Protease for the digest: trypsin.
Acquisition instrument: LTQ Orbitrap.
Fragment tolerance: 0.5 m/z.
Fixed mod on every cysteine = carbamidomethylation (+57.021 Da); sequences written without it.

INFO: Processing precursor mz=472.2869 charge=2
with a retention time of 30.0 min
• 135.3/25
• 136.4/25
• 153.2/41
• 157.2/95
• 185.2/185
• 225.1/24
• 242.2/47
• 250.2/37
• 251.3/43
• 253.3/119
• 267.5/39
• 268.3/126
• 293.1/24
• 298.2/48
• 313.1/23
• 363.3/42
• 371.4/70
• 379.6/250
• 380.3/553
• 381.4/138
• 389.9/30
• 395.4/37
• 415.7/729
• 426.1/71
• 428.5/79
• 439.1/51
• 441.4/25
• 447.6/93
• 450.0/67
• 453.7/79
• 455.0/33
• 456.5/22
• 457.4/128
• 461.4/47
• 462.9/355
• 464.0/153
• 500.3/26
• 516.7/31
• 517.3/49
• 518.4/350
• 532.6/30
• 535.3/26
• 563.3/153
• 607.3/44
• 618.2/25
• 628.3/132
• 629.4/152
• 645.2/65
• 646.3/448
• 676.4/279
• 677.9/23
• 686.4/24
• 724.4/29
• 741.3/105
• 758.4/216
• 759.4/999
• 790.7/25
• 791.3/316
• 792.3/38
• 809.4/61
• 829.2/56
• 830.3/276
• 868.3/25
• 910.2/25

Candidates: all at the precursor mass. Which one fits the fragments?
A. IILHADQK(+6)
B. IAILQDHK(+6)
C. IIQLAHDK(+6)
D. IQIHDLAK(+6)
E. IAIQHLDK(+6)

Best fit: E

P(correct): 0.99
Marked peaks: 153.2 = y1; 268.3 = y2; 518.4 = y4; 646.3 = y5; 759.4 = y6; 380.3 = y6^2+; 830.3 = y7; 415.7 = y7^2+; 185.2 = b2; 298.2 = b3; 426.1 = b4; 563.3 = b5; 676.4 = b6; 791.3 = b7; 250.2 = y2-18; 363.3 = y3-18; 500.3 = y4-18; 628.3 = y5-18; 629.4 = y5-17; 741.3 = y6-18; 157.2 = a2; 462.9 = precursor-18^2+; 792.3 = b7 isotope